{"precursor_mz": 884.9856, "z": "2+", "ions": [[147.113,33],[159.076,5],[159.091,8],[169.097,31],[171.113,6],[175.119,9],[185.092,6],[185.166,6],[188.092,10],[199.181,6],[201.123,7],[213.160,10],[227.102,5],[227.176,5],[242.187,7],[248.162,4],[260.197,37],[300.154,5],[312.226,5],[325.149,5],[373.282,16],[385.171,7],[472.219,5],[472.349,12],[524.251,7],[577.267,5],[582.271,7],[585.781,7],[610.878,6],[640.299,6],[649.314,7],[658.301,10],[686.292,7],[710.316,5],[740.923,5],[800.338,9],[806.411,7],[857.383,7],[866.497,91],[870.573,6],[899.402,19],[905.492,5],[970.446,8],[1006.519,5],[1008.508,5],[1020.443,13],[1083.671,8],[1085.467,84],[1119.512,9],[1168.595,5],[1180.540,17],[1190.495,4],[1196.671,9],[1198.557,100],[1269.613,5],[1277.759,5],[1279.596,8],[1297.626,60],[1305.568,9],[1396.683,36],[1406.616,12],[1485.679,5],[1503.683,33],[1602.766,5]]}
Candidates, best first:
1. GTMTTGHNVADLVVILK [0.99]
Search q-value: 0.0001; Source protein: Interleukin enhancer-binding factor 2 (ILF2, Q12905); Residues: 111-127; Organism: Homo sapiens; Neutral mass: 1767.957 Da
Ion assignments: b12 at 1198.557; b11 at 1085.467; b13 at 1297.626; y2 at 260.197; b14 at 1396.683; y1 at 147.113; b9 at 899.402; b12-H2O at 1180.540; y3 at 373.282; y4 at 472.349; a7 at 658.301; int(LV) at 213.160; b8 at 800.338; b13-H2O at 1279.596; y10 at 1083.671; b10 at 970.446; b13++ at 649.314; y2-H2O at 242.187; b7 at 686.292; y8 at 870.573; y11++ at 610.878; int(LV-CO) at 185.166; b13-H2O++ at 640.299; int(VA) at 171.113; int(IL-CO) at 199.181; y12 at 1277.759; int(IL) at 227.176; int(ADL) at 300.154; b2 at 159.076; int(LVV) at 312.226

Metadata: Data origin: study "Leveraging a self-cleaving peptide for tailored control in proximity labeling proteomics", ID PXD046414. The sample is from Homo sapiens. Recorded for this sample: material: cells; extract: streptavidin pull-down of biotinylated proteins. Protein digestion was performed with trypsin. Mass spectrometer: Q Exactive HF. Fragment peaks have been charge-reduced to 1+ wherever their charge could be determined.